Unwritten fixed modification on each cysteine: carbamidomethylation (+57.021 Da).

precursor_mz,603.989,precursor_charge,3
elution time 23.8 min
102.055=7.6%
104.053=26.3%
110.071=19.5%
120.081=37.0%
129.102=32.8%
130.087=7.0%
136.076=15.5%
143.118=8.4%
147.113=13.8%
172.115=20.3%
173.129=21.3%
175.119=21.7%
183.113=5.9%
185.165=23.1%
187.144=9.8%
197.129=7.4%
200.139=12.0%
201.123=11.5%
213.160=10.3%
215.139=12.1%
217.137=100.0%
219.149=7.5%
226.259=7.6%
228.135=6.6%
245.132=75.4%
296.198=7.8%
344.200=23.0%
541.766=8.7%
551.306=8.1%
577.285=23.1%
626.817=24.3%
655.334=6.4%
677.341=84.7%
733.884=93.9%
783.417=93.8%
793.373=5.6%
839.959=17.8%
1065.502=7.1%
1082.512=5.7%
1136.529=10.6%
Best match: MLVITVATAETEGYRR
Conf.: 99%
Runners-up: none close
Mods: none
Chemical formula: C78H132N22O25S
Share of listed intensity explained: 80%
Neutral mass: 1808.945 Da
Order not fixed by the main ion series: T8-E12, G13-R15
Annotated peaks: 175.119 y1, 551.306 y4, 1082.512 y9, 541.766 y9^2, 577.285 y10^2, 626.817 y11^2, 677.341 y12^2, 733.884 y13^2, 783.417 y14^2, 839.959 y15^2, 245.132 b2, 344.200 b3, 1065.502 y9-NH3, 1136.529 y10-NH3, 217.137 a2, 173.129 internal-TV-CO, 183.113 internal-TV-H2O, 185.165 internal-LV-CO, 187.144 internal-IT-CO, 197.129 internal-IT-H2O, 201.123 internal-TV, 213.160 internal-LV, 215.139 internal-IT, 102.055 Imm-E, 104.053 Imm-M, 136.076 Imm-Y

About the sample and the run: The peptides come from proteins digested with trypsin. The instrument was Orbitrap Exploris 480.